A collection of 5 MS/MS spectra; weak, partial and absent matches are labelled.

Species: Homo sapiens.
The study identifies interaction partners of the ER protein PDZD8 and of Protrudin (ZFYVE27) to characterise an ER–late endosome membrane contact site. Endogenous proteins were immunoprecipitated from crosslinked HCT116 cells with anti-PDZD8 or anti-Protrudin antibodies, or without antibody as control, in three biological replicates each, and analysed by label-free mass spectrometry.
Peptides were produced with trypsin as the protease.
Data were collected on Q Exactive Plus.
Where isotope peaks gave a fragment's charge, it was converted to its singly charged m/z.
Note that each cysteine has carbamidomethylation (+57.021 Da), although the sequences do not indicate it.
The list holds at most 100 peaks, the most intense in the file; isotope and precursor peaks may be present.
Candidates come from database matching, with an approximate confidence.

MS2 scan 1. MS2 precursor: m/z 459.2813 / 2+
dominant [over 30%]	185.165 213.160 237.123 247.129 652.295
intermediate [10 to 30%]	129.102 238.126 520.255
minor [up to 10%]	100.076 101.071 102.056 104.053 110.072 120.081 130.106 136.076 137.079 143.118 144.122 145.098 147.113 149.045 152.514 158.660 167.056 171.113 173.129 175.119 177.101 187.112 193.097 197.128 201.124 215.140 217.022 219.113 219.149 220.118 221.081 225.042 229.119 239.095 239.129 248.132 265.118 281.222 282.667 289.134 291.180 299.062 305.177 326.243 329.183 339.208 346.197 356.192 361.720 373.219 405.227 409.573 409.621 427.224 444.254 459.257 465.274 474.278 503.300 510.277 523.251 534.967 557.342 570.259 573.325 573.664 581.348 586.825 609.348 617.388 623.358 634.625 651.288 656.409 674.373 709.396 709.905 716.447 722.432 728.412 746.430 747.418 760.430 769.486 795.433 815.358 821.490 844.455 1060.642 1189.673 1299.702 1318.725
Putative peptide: not identified

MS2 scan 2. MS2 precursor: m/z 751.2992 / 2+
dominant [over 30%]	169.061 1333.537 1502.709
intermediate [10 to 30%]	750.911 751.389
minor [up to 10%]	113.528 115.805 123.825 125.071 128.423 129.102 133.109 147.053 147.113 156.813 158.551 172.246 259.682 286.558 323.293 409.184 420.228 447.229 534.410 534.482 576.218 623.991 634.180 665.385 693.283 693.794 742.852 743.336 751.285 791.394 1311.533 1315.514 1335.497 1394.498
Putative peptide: no confident match

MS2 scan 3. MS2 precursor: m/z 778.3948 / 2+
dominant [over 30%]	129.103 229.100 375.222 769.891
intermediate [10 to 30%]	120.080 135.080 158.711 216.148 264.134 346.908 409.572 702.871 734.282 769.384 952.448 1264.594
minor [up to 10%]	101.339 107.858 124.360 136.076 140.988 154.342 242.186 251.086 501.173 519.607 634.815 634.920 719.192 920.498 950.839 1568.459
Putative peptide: no peptide assigned

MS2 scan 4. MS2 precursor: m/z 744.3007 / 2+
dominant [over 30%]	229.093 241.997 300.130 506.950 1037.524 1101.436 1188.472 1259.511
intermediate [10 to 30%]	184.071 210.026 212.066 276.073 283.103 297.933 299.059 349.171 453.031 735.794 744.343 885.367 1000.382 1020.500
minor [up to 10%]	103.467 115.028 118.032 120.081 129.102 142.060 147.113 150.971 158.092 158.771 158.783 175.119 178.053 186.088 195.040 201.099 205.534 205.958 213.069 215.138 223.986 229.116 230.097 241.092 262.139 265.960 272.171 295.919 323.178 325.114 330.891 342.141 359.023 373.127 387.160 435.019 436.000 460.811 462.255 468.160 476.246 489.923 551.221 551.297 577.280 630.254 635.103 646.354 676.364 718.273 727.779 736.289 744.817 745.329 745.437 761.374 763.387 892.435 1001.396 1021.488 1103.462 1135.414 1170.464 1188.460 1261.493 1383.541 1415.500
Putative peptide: unassigned

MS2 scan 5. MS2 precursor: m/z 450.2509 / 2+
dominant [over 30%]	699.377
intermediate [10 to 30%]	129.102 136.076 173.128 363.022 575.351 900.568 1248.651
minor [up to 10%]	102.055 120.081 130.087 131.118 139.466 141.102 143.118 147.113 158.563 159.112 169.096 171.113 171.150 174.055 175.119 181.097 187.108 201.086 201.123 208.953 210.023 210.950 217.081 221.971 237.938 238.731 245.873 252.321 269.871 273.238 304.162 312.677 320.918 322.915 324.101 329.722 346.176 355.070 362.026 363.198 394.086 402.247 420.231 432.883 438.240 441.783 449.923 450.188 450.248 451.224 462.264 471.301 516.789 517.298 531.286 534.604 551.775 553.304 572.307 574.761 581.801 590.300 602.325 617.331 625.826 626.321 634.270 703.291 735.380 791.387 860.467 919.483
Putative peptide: SLPAEINR - 80%
Peaks accounted for:
Imm-E: 102.06
int(PA-CO): 141.10
int(PA): 169.10
a_2: 173.13
y_1: 175.12
int(AE): 201.09
b_2: 201.12
y_3: 402.25
precursor(2+): 450.25
y_4: 531.29
y_5: 602.33
y_6: 699.38